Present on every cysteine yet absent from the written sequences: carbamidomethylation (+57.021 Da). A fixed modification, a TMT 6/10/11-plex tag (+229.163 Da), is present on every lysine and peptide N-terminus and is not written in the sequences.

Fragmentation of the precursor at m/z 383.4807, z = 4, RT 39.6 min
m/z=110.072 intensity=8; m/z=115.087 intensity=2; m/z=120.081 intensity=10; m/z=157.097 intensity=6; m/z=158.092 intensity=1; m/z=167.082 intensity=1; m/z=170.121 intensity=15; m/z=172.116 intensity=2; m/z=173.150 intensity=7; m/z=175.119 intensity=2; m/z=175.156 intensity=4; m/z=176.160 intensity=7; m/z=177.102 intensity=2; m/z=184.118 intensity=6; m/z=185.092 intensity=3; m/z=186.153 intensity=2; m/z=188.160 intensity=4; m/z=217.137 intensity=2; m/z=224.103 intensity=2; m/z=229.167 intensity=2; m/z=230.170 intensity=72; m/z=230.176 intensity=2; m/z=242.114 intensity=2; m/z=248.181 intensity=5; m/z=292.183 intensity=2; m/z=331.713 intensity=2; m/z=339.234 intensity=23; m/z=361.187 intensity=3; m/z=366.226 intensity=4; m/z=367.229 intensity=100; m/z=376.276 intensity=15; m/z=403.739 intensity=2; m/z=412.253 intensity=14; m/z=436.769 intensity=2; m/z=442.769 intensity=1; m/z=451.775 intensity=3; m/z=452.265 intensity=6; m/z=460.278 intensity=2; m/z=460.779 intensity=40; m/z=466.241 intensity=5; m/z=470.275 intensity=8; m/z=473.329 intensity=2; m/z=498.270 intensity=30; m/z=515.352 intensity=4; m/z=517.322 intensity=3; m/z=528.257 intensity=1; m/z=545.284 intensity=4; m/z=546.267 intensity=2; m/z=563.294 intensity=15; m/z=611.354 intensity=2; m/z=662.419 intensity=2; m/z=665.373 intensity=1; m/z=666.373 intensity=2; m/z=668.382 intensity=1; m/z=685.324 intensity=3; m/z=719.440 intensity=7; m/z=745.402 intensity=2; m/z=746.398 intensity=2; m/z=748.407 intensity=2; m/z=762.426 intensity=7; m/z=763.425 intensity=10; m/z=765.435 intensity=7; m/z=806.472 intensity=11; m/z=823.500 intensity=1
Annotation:
m/z 376.276: y1 +K
m/z 823.500: y5
m/z 412.253: y5(2+)
m/z 460.779: y6(2+) +P
m/z 517.322: y7(2+) +L
m/z 367.229: b1 +H
m/z 184.118: b1(2+)
m/z 498.270: b2 +M
m/z 611.354: b3 +L
m/z 515.352: y2-NH3
m/z 662.419: y3-NH3
m/z 331.713: y3-NH3(2+)
m/z 719.440: y4-NH3
m/z 806.472: y5-NH3
m/z 403.739: y5-NH3(2+)
m/z 451.775: y6-H2O(2+)
m/z 452.265: y6-NH3(2+)
m/z 339.234: a1
m/z 470.275: a2
m/z 157.097: internal-PS-CO
m/z 167.082: internal-PS-H2O
m/z 185.092: internal-PS
m/z 224.103: internal-PSG-H2O
m/z 242.114: internal-PSG
m/z 545.284: internal-PSGFR
m/z 110.072: immonium H
m/z 120.081: immonium F
m/z 230.170: whole tag
Assignment: HMLPSGFRK (confident, 99%)
Modifications: only the fixed ones
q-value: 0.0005
Organism: Homo sapiens
Neutral mass: 1529.894 Da
Stretches of unproven order: S5-R8

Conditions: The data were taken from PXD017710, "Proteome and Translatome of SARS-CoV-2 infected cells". The sample is from Homo sapiens. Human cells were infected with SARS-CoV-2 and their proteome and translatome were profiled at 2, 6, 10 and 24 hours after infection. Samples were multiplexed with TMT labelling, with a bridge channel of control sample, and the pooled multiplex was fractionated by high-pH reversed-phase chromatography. The peptides result from digestion with trypsin. Instrument: Q Exactive HF (fragmentation by HCD).